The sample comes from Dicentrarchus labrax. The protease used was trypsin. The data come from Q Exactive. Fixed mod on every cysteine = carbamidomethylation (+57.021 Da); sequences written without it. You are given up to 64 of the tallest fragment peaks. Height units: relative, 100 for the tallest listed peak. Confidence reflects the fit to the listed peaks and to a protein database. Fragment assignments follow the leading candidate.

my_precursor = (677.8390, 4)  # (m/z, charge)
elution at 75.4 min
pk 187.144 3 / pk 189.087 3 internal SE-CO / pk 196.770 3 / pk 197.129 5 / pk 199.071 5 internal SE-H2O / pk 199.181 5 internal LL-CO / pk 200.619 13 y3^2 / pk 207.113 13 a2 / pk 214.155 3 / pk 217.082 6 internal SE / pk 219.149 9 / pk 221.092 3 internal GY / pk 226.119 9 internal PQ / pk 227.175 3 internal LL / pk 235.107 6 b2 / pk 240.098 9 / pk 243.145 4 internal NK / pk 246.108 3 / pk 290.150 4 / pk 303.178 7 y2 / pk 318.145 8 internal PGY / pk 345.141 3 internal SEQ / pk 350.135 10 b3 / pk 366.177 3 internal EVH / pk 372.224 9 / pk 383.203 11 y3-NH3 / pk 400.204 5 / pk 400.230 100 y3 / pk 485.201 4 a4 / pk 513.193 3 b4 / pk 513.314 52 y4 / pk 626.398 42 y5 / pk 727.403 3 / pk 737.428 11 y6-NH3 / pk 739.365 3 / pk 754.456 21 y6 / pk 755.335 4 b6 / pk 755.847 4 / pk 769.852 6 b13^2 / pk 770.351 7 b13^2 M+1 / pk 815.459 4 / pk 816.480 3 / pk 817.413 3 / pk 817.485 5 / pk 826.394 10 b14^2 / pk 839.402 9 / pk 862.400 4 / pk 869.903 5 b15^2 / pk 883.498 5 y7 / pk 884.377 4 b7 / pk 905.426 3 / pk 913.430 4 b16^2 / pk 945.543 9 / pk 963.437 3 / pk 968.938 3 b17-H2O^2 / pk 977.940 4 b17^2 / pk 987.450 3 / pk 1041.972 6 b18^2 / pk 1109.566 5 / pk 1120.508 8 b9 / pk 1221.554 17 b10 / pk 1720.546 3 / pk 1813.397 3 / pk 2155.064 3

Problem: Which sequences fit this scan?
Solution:
- YADYNKEVHTPGYLSSEQLLPQR, 99%

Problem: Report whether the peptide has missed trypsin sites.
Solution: Missed cleavages: 1; C-terminal to K6.

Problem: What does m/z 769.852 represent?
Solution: It is b13^2 at m/z 769.852: the first 13 residues (YADYNKEVHTPGY), charge 2+.

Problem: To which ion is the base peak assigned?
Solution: For m/z 400.230, the assignment is y3: the last 3 residues (PQR), charge 1+.